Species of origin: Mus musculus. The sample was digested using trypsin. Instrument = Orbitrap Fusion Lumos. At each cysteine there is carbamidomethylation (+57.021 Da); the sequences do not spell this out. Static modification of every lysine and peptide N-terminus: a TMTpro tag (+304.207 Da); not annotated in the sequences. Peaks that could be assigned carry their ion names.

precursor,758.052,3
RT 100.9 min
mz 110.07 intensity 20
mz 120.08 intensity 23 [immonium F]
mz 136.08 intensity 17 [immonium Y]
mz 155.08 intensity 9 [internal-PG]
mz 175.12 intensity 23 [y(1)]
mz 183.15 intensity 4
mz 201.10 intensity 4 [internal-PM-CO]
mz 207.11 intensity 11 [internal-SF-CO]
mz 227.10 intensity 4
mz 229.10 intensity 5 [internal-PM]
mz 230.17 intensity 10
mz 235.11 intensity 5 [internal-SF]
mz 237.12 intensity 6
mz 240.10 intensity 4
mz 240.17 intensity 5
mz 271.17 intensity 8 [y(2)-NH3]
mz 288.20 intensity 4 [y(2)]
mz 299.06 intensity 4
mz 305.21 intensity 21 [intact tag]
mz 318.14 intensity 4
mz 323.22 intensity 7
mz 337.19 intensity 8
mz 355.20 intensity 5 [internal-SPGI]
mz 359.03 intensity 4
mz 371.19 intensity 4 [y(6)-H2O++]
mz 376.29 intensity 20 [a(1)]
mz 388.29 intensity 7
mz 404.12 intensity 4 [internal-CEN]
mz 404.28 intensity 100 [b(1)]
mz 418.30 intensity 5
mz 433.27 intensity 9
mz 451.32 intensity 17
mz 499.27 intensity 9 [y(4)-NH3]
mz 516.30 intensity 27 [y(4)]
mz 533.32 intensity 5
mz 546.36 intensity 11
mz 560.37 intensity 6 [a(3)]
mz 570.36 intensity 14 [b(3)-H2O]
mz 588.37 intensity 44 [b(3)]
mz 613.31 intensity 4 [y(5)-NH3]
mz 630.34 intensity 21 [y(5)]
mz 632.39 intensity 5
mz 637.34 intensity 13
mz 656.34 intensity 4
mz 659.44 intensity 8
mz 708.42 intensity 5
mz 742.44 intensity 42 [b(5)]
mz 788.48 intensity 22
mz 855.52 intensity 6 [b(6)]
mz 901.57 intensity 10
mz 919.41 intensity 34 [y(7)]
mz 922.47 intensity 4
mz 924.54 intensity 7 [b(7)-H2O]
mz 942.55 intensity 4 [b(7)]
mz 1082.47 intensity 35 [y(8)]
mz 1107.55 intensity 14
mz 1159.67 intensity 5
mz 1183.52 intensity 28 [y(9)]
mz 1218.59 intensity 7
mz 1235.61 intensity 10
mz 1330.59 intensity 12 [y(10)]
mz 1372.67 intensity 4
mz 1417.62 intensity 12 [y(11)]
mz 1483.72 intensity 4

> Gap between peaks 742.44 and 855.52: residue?
The observed gap, 113.08, agrees with the residue mass of leucine or isoleucine (L/I), 113.08.

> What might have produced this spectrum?
VPSPGISFTYCENPMIR
Posterior probability: 99%
Apparently also in the isolation window: QLLELHQGQGLDIYWR (3+), giving 546.36 b(2), 637.34 y(4), 659.44 b(3), 788.48 b(4), 901.57 b(5), 922.47 y(7), 1107.55 y(9), 1235.61 y(10), 1372.67 y(11)